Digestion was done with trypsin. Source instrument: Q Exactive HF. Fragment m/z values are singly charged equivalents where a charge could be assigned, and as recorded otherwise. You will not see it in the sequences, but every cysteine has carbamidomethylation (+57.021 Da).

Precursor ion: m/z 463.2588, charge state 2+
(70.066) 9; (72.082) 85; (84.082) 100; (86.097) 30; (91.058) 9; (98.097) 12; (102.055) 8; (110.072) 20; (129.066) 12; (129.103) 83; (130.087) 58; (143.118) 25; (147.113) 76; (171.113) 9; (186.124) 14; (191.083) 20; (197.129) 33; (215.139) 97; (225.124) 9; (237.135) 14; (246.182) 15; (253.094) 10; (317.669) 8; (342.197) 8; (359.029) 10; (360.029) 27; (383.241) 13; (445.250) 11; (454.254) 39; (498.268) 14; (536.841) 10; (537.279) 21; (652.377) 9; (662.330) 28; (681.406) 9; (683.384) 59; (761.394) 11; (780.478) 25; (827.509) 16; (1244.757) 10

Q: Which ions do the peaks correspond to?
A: 147.113 [y1 +K]; 246.182 [y2 +V]; 383.241 [y3 +H]; 498.268 [y4 +D]; 683.384 [y6 +GK]; 342.197 [y6(2+)]; 129.103 [y1-H2O]; 130.087 [y1-NH3]; 225.124 [b2-H2O]; 662.330 [b6-H2O]; 761.394 [b7-H2O]; 102.055 [a1]; 215.139 [a2]; 454.254 [precursor-H2O(2+)]; 143.118 [int(IG-CO)]; 171.113 [int(IG)]; 186.124 [int(GK)]; 237.135 [int(HV)]; 253.094 [int(DH)]; 72.082 [V immonium]; 84.082 [K-NH3 immonium]; 86.097 [L/I immonium]; 110.072 [H immonium]

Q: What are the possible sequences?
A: EIGKDHVK
ID confidence: 99%
Alternative assignments: none

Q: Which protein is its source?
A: High-affinity zinc uptake system binding-protein ZnuA (znuA, A0ABY3Z6J1), residues 42 to 49.